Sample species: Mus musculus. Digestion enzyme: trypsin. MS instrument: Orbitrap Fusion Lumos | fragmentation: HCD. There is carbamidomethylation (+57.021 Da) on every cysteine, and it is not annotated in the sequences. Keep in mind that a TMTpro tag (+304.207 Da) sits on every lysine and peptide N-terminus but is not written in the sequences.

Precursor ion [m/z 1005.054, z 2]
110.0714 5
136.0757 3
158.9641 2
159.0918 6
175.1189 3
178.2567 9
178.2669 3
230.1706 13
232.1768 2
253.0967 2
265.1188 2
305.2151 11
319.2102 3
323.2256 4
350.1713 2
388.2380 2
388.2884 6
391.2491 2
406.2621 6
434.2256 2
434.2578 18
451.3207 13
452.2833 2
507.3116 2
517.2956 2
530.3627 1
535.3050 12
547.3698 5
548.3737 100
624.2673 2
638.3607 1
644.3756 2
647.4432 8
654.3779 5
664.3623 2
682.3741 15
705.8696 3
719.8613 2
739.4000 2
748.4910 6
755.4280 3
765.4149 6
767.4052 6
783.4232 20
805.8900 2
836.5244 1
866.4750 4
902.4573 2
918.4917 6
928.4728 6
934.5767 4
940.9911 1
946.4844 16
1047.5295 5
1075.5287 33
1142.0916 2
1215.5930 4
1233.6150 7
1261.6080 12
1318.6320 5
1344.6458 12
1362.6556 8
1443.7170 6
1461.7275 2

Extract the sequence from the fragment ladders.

The precursor appears at m/z 1005.054 with charge 2+; its neutral mass is 2008.093 Da.

y ions, from the C-terminus, starting at water plus a proton (19.018):
y1 451.3207: +432.3029 = K(+304.21)
y2 548.3737: +97.0530 = P
y3 647.4432: +99.0695 = V
y4 748.4910: +101.0478 = T
y5 934.5767: +186.0857 = W
Going from the last y ion to the whole peptide (MH+): 1074.52 = a gap, not read here

b series read N-terminus first; origin at a proton (1.007):
b1 434.2578: +433.2505 = E with the terminal +304.21
b2 535.3050: +101.0472 = T
b3 682.3741: +147.0691 = F
b4 783.4232: +101.0491 = T
b5 946.4844: +163.0612 = Y
b6 1075.5287: +129.0443 = E
b7 1261.6080: +186.0793 = W
b8 1362.6556: +101.0476 = T
b9 1461.7275: +99.0719 = V
The whole peptide (MH+ - H2O) lies 529.36 above the last b ion, matching perhaps K(+304.21) + P (order unknown)

The peptide assignment is ETFTYEWTVPK, for which the calculated mass is 2008.080 Da.

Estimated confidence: almost certain, 99%
What each peak is: 136.0757: imm(Y) | 159.0918: imm(W) | 265.1188: internal TY | 305.2151: intact tag | 350.1713: internal TFT | 406.2621: a1 | 434.2578: b1 | 451.3207: y1 | 507.3116: a2 | 517.2956: b2-H2O | 530.3627: y2-H2O | 535.3050: b2 | 548.3737: y2 | 647.4432: y3 | 654.3779: a3 | 664.3623: y8^2 | 682.3741: b3 | 748.4910: y4 | 755.4280: a4 | 765.4149: b4-H2O | 783.4232: b4 | 918.4917: a5 | 928.4728: b5-H2O | 934.5767: y5 | 946.4844: b5 | 1047.5295: a6 | 1075.5287: b6 | 1233.6150: a7 | 1261.6080: b7 | 1344.6458: b8-H2O | 1362.6556: b8 | 1443.7170: b9-H2O | 1461.7275: b9